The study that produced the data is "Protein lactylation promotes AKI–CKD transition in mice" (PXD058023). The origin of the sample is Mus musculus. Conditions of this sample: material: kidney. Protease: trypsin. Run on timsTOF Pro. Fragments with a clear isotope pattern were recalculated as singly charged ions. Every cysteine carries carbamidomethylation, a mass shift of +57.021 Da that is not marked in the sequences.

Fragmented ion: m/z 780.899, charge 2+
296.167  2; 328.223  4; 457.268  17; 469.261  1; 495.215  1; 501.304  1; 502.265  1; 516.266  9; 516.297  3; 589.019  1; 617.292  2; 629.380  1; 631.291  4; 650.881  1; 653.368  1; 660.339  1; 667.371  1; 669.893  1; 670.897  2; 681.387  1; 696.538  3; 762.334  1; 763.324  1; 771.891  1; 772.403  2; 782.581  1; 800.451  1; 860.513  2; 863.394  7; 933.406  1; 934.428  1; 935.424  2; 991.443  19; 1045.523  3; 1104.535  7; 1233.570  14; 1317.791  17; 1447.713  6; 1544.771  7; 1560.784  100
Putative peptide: LK[hydroxyisobutyryl]ELGATMDGFHR
Assignment confidence: 90%
Alternatives: nothing close
Molecular formula: C68H109N19O21S
Explained intensity: 77%
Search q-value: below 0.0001
Residues the ladder does not order: G10-R13
Matched peaks: 328.223 -> b2 | 457.268 -> b3 | 516.266 -> y4 | 617.292 -> y11++ | 631.291 -> y5 | 681.387 -> b6-NH3 | 762.334 -> y6 | 771.891 -> p-H2O++ | 863.394 -> y7 | 934.428 -> y8 | 991.443 -> y9 | 1045.523 -> b9 | 1104.535 -> y10 | 1233.570 -> y11 | 1447.713 -> y12 | 1560.784 -> p